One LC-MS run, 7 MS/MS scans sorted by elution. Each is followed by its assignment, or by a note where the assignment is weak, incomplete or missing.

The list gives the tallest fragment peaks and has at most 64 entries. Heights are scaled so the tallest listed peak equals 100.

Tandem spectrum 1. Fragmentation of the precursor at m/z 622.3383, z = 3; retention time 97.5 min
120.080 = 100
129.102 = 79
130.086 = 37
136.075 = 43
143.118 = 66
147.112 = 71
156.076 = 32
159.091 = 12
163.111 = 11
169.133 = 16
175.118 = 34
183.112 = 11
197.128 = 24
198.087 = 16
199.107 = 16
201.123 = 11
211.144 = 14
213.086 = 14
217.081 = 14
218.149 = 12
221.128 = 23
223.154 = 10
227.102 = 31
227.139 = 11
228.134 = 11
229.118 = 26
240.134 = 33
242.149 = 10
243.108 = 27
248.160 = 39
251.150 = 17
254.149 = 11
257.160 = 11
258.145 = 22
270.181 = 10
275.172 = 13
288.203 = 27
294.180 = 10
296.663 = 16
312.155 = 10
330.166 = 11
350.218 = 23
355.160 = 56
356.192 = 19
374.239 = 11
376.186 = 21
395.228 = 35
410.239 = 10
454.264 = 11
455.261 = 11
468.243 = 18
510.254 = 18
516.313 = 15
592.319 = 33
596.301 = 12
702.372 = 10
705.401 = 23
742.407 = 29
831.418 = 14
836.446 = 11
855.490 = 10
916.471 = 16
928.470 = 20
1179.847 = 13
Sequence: [Carbamidomethyl]-ANIVHLMLSSPEQIQK
Confidence: 75%
Other candidates: none
Ions assigned:
120.080 = 100 [?]
129.102 = 79 [y1-H2O]
130.086 = 37 [y1-NH3]
136.075 = 43 [?]
143.118 = 66 [?]
147.112 = 71 [y1]
156.076 = 32 [?]
159.091 = 12 [?]
163.111 = 11 [?]
169.133 = 16 [?]
175.118 = 34 [?]
183.112 = 11 [?]
197.128 = 24 [?]
198.087 = 16 [?]
199.107 = 16 [?]
201.123 = 11 [?]
211.144 = 14 [?]
213.086 = 14 [?]
217.081 = 14 [?]
218.149 = 12 [?]
221.128 = 23 [?]
223.154 = 10 [?]
227.102 = 31 [?]
227.139 = 11 [?]
228.134 = 11 [?]
229.118 = 26 [?]
240.134 = 33 [?]
242.149 = 10 [?]
243.108 = 27 [b2]
248.160 = 39 [?]
251.150 = 17 [?]
254.149 = 11 [?]
257.160 = 11 [y2-H2O]
258.145 = 22 [y2-NH3]
270.181 = 10 [?]
275.172 = 13 [y2]
288.203 = 27 [?]
294.180 = 10 [?]
296.663 = 16 [b5(2+)]
312.155 = 10 [?]
330.166 = 11 [?]
350.218 = 23 [int IVH]
355.160 = 56 [int PEQ]
356.192 = 19 [b3]
374.239 = 11 [?]
376.186 = 21 [?]
395.228 = 35 [?]
410.239 = 10 [?]
454.264 = 11 [?]
455.261 = 11 [b4]
468.243 = 18 [int PEQI]
510.254 = 18 [?]
516.313 = 15 [y4]
592.319 = 33 [b5]
596.301 = 12 [int PEQIQ]
702.372 = 10 [?]
705.401 = 23 [b6]
742.407 = 29 [y6]
831.418 = 14 [?]
836.446 = 11 [b7]
855.490 = 10 [?]
916.471 = 16 [y8]
928.470 = 20 [?]
1179.847 = 13 [?]

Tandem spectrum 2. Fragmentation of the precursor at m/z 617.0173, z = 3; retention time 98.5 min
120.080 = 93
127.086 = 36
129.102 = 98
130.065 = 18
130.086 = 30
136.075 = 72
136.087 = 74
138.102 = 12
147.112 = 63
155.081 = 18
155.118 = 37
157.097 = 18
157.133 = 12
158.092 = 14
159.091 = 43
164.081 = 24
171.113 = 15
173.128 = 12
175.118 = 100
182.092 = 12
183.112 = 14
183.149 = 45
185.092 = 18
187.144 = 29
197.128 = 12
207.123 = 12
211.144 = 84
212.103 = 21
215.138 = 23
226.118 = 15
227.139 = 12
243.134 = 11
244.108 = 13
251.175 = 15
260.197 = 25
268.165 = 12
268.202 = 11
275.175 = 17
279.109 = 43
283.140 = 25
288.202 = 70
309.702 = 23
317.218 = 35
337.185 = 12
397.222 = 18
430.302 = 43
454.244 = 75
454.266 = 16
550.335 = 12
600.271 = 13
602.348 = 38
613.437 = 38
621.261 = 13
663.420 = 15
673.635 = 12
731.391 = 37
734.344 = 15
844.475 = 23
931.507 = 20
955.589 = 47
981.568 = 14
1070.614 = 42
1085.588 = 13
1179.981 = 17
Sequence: [Delta:H(2)C(2)]-LKGPQITGPSLEGDLGLK
Confidence: 85%
Other candidates: none
Error: -3.0 ppm
Ions assigned:
120.080 = 93 [?]
127.086 = 36 [?]
129.102 = 98 [y1-H2O]
130.065 = 18 [?]
130.086 = 30 [y1-NH3]
136.075 = 72 [?]
136.087 = 74 [?]
138.102 = 12 [?]
147.112 = 63 [y1]
155.081 = 18 [?]
155.118 = 37 [?]
157.097 = 18 [?]
157.133 = 12 [?]
158.092 = 14 [?]
159.091 = 43 [?]
164.081 = 24 [?]
171.113 = 15 [?]
173.128 = 12 [?]
175.118 = 100 [?]
182.092 = 12 [?]
183.112 = 14 [?]
183.149 = 45 [?]
185.092 = 18 [?]
187.144 = 29 [?]
197.128 = 12 [?]
207.123 = 12 [?]
211.144 = 84 [?]
212.103 = 21 [?]
215.138 = 23 [?]
226.118 = 15 [?]
227.139 = 12 [?]
243.134 = 11 [?]
244.108 = 13 [?]
251.175 = 15 [b2-NH3]
260.197 = 25 [y2]
268.165 = 12 [?]
268.202 = 11 [b2]
275.175 = 17 [?]
279.109 = 43 [?]
283.140 = 25 [?]
288.202 = 70 [?]
309.702 = 23 [?]
317.218 = 35 [y3]
337.185 = 12 [?]
397.222 = 18 [?]
430.302 = 43 [y4]
454.244 = 75 [?]
454.266 = 16 [?]
550.335 = 12 [b5]
600.271 = 13 [?]
602.348 = 38 [y6]
613.437 = 38 [?]
621.261 = 13 [?]
663.420 = 15 [b6]
673.635 = 12 [?]
731.391 = 37 [y7]
734.344 = 15 [?]
844.475 = 23 [y8]
931.507 = 20 [y9]
955.589 = 47 [?]
981.568 = 14 [?]
1070.614 = 42 [?]
1085.588 = 13 [y11]
1179.981 = 17 [?]

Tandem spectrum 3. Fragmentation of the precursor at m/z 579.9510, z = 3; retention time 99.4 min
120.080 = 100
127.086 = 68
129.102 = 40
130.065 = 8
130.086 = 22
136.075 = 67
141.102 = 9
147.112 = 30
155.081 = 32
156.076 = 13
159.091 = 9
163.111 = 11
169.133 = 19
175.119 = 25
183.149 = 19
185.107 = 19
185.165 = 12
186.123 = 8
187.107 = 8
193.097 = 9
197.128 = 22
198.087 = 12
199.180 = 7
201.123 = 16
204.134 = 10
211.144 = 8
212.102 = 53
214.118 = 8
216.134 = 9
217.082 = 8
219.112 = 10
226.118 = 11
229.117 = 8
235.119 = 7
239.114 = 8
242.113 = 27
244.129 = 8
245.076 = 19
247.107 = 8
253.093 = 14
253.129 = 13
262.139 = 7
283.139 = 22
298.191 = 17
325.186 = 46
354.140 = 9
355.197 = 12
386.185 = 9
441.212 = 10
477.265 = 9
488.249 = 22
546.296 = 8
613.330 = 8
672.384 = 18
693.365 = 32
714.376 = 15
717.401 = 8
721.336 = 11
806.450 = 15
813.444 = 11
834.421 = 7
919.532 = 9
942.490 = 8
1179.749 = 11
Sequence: [Delta:H(2)C(2)]-VAQYMADVLEDSKDK
Confidence: 90%
Other candidates: none
Error: +1.2 ppm
Ions assigned:
120.080 = 100 [?]
127.086 = 68 [?]
129.102 = 40 [y1-H2O]
130.065 = 8 [?]
130.086 = 22 [y1-NH3]
136.075 = 67 [Y immonium]
141.102 = 9 [?]
147.112 = 30 [y1]
155.081 = 32 [?]
156.076 = 13 [?]
159.091 = 9 [?]
163.111 = 11 [?]
169.133 = 19 [a2]
175.119 = 25 [?]
183.149 = 19 [?]
185.107 = 19 [?]
185.165 = 12 [?]
186.123 = 8 [?]
187.107 = 8 [y3-NH3(2+)]
193.097 = 9 [?]
197.128 = 22 [b2]
198.087 = 12 [?]
199.180 = 7 [?]
201.123 = 16 [?]
204.134 = 10 [?]
211.144 = 8 [?]
212.102 = 53 [?]
214.118 = 8 [?]
216.134 = 9 [?]
217.082 = 8 [?]
219.112 = 10 [?]
226.118 = 11 [?]
229.117 = 8 [?]
235.119 = 7 [?]
239.114 = 8 [?]
242.113 = 27 [?]
244.129 = 8 [y2-H2O]
245.076 = 19 [?]
247.107 = 8 [?]
253.093 = 14 [?]
253.129 = 13 [?]
262.139 = 7 [y2]
283.139 = 22 [?]
298.191 = 17 [?]
325.186 = 46 [b3]
354.140 = 9 [?]
355.197 = 12 [?]
386.185 = 9 [?]
441.212 = 10 [?]
477.265 = 9 [y4]
488.249 = 22 [b4]
546.296 = 8 [?]
613.330 = 8 [?]
672.384 = 18 [?]
693.365 = 32 [?]
714.376 = 15 [?]
717.401 = 8 [?]
721.336 = 11 [y6]
806.450 = 15 [?]
813.444 = 11 [?]
834.421 = 7 [y7]
919.532 = 9 [?]
942.490 = 8 [?]
1179.749 = 11 [?]

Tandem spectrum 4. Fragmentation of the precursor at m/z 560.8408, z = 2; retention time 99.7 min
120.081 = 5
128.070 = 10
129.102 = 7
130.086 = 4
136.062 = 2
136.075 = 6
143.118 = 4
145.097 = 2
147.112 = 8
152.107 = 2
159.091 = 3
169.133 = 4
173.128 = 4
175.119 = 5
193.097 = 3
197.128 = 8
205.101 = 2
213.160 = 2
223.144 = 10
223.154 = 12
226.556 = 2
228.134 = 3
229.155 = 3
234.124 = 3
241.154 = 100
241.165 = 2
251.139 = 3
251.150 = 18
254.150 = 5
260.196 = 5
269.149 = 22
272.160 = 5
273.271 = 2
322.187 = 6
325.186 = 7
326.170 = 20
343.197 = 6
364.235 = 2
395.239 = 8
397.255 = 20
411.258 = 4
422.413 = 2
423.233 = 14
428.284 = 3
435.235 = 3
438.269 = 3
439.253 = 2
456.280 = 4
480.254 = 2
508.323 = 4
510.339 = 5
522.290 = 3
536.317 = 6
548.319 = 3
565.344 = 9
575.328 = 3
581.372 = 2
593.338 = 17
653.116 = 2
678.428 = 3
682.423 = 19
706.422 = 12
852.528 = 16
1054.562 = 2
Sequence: [Delta:H(2)C(2)]-ELGITALHIK
Confidence: 85%
Other candidates: none
Error: +1.7 ppm
Ions assigned:
120.081 = 5 [?]
128.070 = 10 [a1]
129.102 = 7 [y1-H2O]
130.086 = 4 [y1-NH3]
136.062 = 2 [?]
136.075 = 6 [?]
143.118 = 4 [?]
145.097 = 2 [?]
147.112 = 8 [y1]
152.107 = 2 [?]
159.091 = 3 [?]
169.133 = 4 [?]
173.128 = 4 [?]
175.119 = 5 [?]
193.097 = 3 [?]
197.128 = 8 [?]
205.101 = 2 [?]
213.160 = 2 [?]
223.144 = 10 [?]
223.154 = 12 [int LH-CO]
226.556 = 2 [?]
228.134 = 3 [?]
229.155 = 3 [?]
234.124 = 3 [?]
241.154 = 100 [a2]
241.165 = 2 [?]
251.139 = 3 [b2-H2O]
251.150 = 18 [int LH]
254.150 = 5 [int GIT-H2O]
260.196 = 5 [y2]
269.149 = 22 [b2]
272.160 = 5 [int GIT]
273.271 = 2 [?]
322.187 = 6 [int ALH]
325.186 = 7 [?]
326.170 = 20 [b3]
343.197 = 6 [int GITA]
364.235 = 2 [int LHI]
395.239 = 8 [?]
397.255 = 20 [y3]
411.258 = 4 [a4]
422.413 = 2 [?]
423.233 = 14 [int TALH]
428.284 = 3 [?]
435.235 = 3 [?]
438.269 = 3 [?]
439.253 = 2 [b4]
456.280 = 4 [?]
480.254 = 2 [?]
508.323 = 4 [?]
510.339 = 5 [y4]
522.290 = 3 [b5-H2O]
536.317 = 6 [?]
548.319 = 3 [?]
565.344 = 9 [?]
575.328 = 3 [?]
581.372 = 2 [y5]
593.338 = 17 [?]
653.116 = 2 [?]
678.428 = 3 [?]
682.423 = 19 [y6]
706.422 = 12 [?]
852.528 = 16 [y8]
1054.562 = 2 [?]

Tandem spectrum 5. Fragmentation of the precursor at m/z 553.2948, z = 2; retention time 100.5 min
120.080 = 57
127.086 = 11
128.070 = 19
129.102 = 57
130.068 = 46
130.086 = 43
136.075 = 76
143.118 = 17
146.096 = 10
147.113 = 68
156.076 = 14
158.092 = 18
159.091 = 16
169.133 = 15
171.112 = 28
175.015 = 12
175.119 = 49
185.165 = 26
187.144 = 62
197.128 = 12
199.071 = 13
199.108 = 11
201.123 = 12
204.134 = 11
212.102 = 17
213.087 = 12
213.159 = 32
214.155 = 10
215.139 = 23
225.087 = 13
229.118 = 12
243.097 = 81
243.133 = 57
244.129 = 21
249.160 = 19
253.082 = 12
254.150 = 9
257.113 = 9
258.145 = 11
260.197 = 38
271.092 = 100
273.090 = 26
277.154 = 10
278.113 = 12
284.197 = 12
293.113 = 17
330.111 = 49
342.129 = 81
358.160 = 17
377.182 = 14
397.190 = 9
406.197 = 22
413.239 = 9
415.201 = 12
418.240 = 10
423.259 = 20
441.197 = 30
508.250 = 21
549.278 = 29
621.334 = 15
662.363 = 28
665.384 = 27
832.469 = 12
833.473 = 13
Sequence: [Delta:H(2)C(2)]-EDAVLEYLK
Confidence: 90%
Other candidates: none
Error: +4.3 ppm
Ions assigned:
120.080 = 57 [?]
127.086 = 11 [?]
128.070 = 19 [a1]
129.102 = 57 [y1-H2O]
130.068 = 46 [?]
130.086 = 43 [y1-NH3]
136.075 = 76 [Y immonium]
143.118 = 17 [?]
146.096 = 10 [?]
147.113 = 68 [y1]
156.076 = 14 [?]
158.092 = 18 [?]
159.091 = 16 [?]
169.133 = 15 [?]
171.112 = 28 [?]
175.015 = 12 [?]
175.119 = 49 [?]
185.165 = 26 [?]
187.144 = 62 [?]
197.128 = 12 [?]
199.071 = 13 [?]
199.108 = 11 [?]
201.123 = 12 [?]
204.134 = 11 [?]
212.102 = 17 [?]
213.087 = 12 [?]
213.159 = 32 [?]
214.155 = 10 [?]
215.139 = 23 [?]
225.087 = 13 [?]
229.118 = 12 [?]
243.097 = 81 [a2]
243.133 = 57 [?]
244.129 = 21 [?]
249.160 = 19 [?]
253.082 = 12 [b2-H2O]
254.150 = 9 [?]
257.113 = 9 [?]
258.145 = 11 [?]
260.197 = 38 [y2]
271.092 = 100 [b2]
273.090 = 26 [?]
277.154 = 10 [?]
278.113 = 12 [?]
284.197 = 12 [int AVL]
293.113 = 17 [?]
330.111 = 49 [?]
342.129 = 81 [b3]
358.160 = 17 [?]
377.182 = 14 [?]
397.190 = 9 [?]
406.197 = 22 [int LEY]
413.239 = 9 [int AVLE]
415.201 = 12 [?]
418.240 = 10 [?]
423.259 = 20 [y3]
441.197 = 30 [b4]
508.250 = 21 [?]
549.278 = 29 [?]
621.334 = 15 [?]
662.363 = 28 [?]
665.384 = 27 [y5]
832.469 = 12 [?]
833.473 = 13 [?]

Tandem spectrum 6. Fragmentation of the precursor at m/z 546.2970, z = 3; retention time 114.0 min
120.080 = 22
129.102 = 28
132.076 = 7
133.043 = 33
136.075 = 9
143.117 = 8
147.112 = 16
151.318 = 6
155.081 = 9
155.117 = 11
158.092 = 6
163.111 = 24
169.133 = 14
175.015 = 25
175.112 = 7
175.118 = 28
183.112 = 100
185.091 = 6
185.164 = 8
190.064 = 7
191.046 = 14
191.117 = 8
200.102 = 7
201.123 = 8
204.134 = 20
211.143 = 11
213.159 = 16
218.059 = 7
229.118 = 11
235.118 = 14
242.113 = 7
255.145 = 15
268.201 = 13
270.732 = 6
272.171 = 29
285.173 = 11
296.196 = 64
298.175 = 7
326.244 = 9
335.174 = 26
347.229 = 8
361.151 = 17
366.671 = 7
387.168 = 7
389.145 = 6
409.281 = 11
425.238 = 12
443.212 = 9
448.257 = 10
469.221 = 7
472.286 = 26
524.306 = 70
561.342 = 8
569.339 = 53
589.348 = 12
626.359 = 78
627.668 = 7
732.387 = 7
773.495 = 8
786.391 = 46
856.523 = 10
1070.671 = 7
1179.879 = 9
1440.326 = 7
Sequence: [Delta:H(2)C(2)]-VGILDVDLC[Carbamidomethyl]GPSIPR
Confidence: 90%
Other candidates: none
Error: +2.3 ppm
Ions assigned:
120.080 = 22 [?]
129.102 = 28 [?]
132.076 = 7 [?]
133.043 = 33 [C(cam) immonium]
136.075 = 9 [?]
143.117 = 8 [?]
147.112 = 16 [?]
151.318 = 6 [?]
155.081 = 9 [int GP]
155.117 = 11 [a2]
158.092 = 6 [y1-NH3]
163.111 = 24 [?]
169.133 = 14 [?]
175.015 = 25 [?]
175.112 = 7 [?]
175.118 = 28 [y1]
183.112 = 100 [b2]
185.091 = 6 [int PS]
185.164 = 8 [?]
190.064 = 7 [int C[Carbamidomethyl]G-CO]
191.046 = 14 [?]
191.117 = 8 [?]
200.102 = 7 [?]
201.123 = 8 [int SI]
204.134 = 20 [?]
211.143 = 11 [int IP]
213.159 = 16 [?]
218.059 = 7 [int C[Carbamidomethyl]G]
229.118 = 11 [int LD]
235.118 = 14 [?]
242.113 = 7 [int GPS]
255.145 = 15 [y2-NH3]
268.201 = 13 [a3]
270.732 = 6 [?]
272.171 = 29 [y2]
285.173 = 11 [y5(2+)]
296.196 = 64 [b3]
298.175 = 7 [int PSI]
326.244 = 9 [?]
335.174 = 26 [?]
347.229 = 8 [?]
361.151 = 17 [?]
366.671 = 7 [?]
387.168 = 7 [?]
389.145 = 6 [int DLC[Carbamidomethyl]]
409.281 = 11 [b4]
425.238 = 12 [?]
443.212 = 9 [int LDVD]
448.257 = 10 [?]
469.221 = 7 [?]
472.286 = 26 [y4]
524.306 = 70 [b5]
561.342 = 8 [?]
569.339 = 53 [y5]
589.348 = 12 [?]
626.359 = 78 [y6]
627.668 = 7 [?]
732.387 = 7 [?]
773.495 = 8 [?]
786.391 = 46 [y7]
856.523 = 10 [?]
1070.671 = 7 [?]
1179.879 = 9 [?]
1440.326 = 7 [?]

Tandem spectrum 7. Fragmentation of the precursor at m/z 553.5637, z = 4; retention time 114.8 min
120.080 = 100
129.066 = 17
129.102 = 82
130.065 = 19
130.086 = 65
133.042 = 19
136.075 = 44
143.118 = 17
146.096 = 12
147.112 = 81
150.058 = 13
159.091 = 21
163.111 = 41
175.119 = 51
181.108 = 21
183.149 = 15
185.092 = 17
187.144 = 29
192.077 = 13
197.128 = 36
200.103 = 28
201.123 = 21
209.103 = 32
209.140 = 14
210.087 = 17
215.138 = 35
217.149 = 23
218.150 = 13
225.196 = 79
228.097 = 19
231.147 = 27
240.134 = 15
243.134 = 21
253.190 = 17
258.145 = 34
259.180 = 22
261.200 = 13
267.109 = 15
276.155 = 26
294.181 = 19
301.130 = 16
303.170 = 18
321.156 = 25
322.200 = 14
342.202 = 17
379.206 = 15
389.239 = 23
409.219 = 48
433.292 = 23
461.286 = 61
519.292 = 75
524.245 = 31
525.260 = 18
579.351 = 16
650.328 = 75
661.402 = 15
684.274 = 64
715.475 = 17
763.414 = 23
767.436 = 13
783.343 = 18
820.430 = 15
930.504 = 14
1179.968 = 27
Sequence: [Delta:H(2)C(2)]-LLAHVTLELQHYHQLLEK
Confidence: 40%
Other candidates: none
Ions assigned:
120.080 = 100 [?]
129.066 = 17 [?]
129.102 = 82 [y1-H2O]
130.065 = 19 [?]
130.086 = 65 [y1-NH3]
133.042 = 19 [?]
136.075 = 44 [Y immonium]
143.118 = 17 [?]
146.096 = 12 [?]
147.112 = 81 [y1]
150.058 = 13 [?]
159.091 = 21 [?]
163.111 = 41 [?]
175.119 = 51 [?]
181.108 = 21 [?]
183.149 = 15 [?]
185.092 = 17 [?]
187.144 = 29 [?]
192.077 = 13 [?]
197.128 = 36 [?]
200.103 = 28 [?]
201.123 = 21 [?]
209.103 = 32 [?]
209.140 = 14 [?]
210.087 = 17 [?]
215.138 = 35 [?]
217.149 = 23 [?]
218.150 = 13 [?]
225.196 = 79 [a2]
228.097 = 19 [?]
231.147 = 27 [b4(2+)]
240.134 = 15 [?]
243.134 = 21 [?]
253.190 = 17 [b2]
258.145 = 34 [y2-H2O]
259.180 = 22 [?]
261.200 = 13 [?]
267.109 = 15 [?]
276.155 = 26 [y2]
294.181 = 19 [?]
301.130 = 16 [?]
303.170 = 18 [?]
321.156 = 25 [?]
322.200 = 14 [b6-H2O(2+)]
342.202 = 17 [?]
379.206 = 15 [int LQH]
389.239 = 23 [y3]
409.219 = 48 [int AHVT]
433.292 = 23 [a4]
461.286 = 61 [b4]
519.292 = 75 [?]
524.245 = 31 [?]
525.260 = 18 [?]
579.351 = 16 [?]
650.328 = 75 [?]
661.402 = 15 [b6]
684.274 = 64 [?]
715.475 = 17 [?]
763.414 = 23 [?]
767.436 = 13 [y6]
783.343 = 18 [?]
820.430 = 15 [?]
930.504 = 14 [y7]
1179.968 = 27 [?]

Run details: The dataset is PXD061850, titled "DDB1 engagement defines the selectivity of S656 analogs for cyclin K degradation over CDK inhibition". The sample originates from Homo sapiens. The study characterises S656, a molecular glue degrader that drives CRL4-dependent degradation of cyclin K, found in a phenotypic screen of primary acute myeloid leukemia specimens. Whole-proteome mass spectrometry compared OCI-AML5 cells treated for 5 hours with 8 µM S656 or DMSO vehicle in biological triplicate. Proteins were cut into peptides with trypsin. Recorded with HCD fragmentation (instrument: Q Exactive HF).